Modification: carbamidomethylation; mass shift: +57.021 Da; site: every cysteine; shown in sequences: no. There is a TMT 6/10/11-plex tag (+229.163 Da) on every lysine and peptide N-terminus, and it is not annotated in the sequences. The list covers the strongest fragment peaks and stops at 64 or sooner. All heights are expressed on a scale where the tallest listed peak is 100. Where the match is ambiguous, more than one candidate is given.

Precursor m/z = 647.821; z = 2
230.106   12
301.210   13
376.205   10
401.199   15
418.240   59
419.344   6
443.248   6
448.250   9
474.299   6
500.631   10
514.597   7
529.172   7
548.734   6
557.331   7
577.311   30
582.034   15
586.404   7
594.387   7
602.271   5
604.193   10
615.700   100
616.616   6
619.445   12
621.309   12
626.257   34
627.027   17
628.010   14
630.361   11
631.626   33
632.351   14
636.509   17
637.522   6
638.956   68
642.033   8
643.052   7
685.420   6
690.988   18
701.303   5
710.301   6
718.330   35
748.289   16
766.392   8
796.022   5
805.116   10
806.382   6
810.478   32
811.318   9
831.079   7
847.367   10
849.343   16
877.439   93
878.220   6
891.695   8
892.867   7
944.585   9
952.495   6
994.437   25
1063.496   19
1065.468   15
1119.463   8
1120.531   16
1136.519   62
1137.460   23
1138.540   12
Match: AFENGEWGR
Certainty: very strong
Mods: only the fixed ones
Chemical formula: C55[13C]4H84N15[15N]O17
Calculated monoisotopic mass: 1293.6305 Da
Matched intensity: 24%
Bond coverage: 6 of 8
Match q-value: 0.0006
Interpreted peaks:
718.330: y6
847.367: y7
994.437: y8
301.210: b1
577.311: b3
877.439: b6
1063.496: b7
1120.531: b8
401.199: y3-NH3
701.303: y6-NH3

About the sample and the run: Origin (species): Rattus norvegicus. The sample: strain: Han Wistar (RjHan:WI); time: 12 weeks on diet; diet: CDAA and CSAA animals mixed in one TMT plex. The proteins underwent trypsin digestion. The instrument in this experiment was Orbitrap Fusion Lumos; ions were fragmented by CID.